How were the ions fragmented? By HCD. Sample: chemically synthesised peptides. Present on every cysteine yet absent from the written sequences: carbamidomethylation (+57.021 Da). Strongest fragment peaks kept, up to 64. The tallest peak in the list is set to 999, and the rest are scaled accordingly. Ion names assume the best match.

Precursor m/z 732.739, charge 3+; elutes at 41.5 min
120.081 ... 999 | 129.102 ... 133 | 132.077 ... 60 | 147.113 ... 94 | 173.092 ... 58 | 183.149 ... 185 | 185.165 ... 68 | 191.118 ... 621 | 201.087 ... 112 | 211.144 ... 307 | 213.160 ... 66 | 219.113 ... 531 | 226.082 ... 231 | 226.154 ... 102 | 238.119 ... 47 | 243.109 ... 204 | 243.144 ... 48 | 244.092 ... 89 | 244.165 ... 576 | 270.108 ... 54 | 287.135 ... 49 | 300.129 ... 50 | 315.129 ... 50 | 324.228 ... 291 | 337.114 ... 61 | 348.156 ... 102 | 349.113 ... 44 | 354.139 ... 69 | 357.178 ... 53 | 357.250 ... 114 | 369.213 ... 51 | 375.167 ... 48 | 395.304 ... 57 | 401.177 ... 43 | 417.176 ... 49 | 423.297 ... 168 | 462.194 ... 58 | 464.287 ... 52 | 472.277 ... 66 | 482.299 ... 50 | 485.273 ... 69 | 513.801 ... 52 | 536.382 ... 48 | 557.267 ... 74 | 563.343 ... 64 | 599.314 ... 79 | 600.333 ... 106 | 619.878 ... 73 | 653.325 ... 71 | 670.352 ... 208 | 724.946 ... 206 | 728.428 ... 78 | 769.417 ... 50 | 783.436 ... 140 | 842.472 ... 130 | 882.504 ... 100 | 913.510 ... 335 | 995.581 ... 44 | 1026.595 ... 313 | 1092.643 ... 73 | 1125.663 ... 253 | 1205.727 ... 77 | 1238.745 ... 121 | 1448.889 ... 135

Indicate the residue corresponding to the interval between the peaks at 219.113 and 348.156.
With a residue mass of 129.043, glutamate (E) matches the gap of 129.043.

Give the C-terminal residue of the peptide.
The residue is lysine (K).

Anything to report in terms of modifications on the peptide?
No, there is none to report.

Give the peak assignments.
120.08 → Imm-F
129.10 → y(1)-H2O
147.11 → y(1)
173.09 → internal-AE-CO
183.15 → internal-PL-CO
185.17 → internal-LV-CO
191.12 → a(2)
201.09 → internal-AE
211.14 → internal-PL
213.16 → internal-LV
219.11 → b(2)
226.08 → internal-EN-H2O
226.15 → y(2)-H2O
243.11 → internal-NQ
243.14 → internal-NK
244.09 → internal-EN
244.17 → y(2)
287.14 → internal-QGT
300.13 → internal-NQG
315.13 → internal-AEN
324.23 → internal-PLL
348.16 → b(3)
357.18 → internal-QDL
357.25 → y(3)
369.21 → internal-GTPL
401.18 → internal-NQGT
423.30 → internal-PLLV
462.19 → b(4)
472.28 → y(4)
485.27 → internal-KQDL
513.80 → y(9)^2
536.38 → internal-PLLVI
600.33 → y(5)
619.88 → y(11)^2
724.95 → y(13)^2
728.43 → y(6)
842.47 → y(7)
913.51 → y(8)
1026.60 → y(9)
1125.66 → y(10)
1238.75 → y(11)
1448.89 → y(13)

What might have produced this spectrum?
FAENQGTPLLVIANKQDLPK
Certainty: 0.99